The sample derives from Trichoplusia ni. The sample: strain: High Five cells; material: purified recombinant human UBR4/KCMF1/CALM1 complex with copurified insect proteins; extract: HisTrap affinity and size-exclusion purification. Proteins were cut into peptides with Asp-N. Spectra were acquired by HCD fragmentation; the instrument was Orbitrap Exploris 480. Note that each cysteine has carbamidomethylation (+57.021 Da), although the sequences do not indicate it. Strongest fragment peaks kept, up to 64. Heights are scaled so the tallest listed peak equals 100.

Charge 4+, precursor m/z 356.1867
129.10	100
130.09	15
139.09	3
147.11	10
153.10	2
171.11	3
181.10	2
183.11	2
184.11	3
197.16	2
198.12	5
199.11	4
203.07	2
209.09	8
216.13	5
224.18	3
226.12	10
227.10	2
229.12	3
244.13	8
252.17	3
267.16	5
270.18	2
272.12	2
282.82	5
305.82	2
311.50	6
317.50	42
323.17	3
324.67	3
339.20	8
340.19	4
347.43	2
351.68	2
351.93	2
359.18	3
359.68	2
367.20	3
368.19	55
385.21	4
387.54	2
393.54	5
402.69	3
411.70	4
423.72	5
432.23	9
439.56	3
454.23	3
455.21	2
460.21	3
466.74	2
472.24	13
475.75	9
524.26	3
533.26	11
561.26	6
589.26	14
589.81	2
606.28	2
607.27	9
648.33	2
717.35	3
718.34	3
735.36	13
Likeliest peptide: DKLDSKSDRTEK, 99%
Modifications: none
Elemental formula: C57H100N18O24
Theoretical neutral mass: 1420.7158 Da
Precursor error: +1.3 ppm
Share of listed intensity explained: 76%
Cleavages seen: 8 of 11
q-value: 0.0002
Source protein: Uncharacterized protein LOC113496134 (LOC113496134, A0A7E5VRY9)
Species: Trichoplusia ni
Measured neutral mass: 1420.718 Da
What each peak is: y1 +K at 147.11; y4++ +RTE at 267.16; y5 +D at 648.33; y5++ at 324.67; y6 +S at 735.36; y6++ at 368.19; y7++ +K at 432.23; y8++ +S at 475.75; y8+++ at 317.50; y9++ +D at 533.26; y10++ +L at 589.81; y10+++ at 393.54; b2 +DK at 244.13; b4 +LD at 472.24; y1-H2O at 129.10; y1-NH3 at 130.09; y6-H2O at 717.35; y6-NH3 at 718.34; y6-H2O++ at 359.18; y7-NH3++ at 423.72; y8-H2O++ at 466.74; y9-H2O++ at 524.26; b2-H2O at 226.12; b2-NH3 at 227.10; b3-H2O at 339.20; b3-NH3 at 340.19; b4-H2O at 454.23; b4-NH3 at 455.21; a2 at 216.13; precursor-H2O++++ at 351.68; precursor-NH3++++ at 351.93; internal-DS at 203.07; internal-LD at 229.12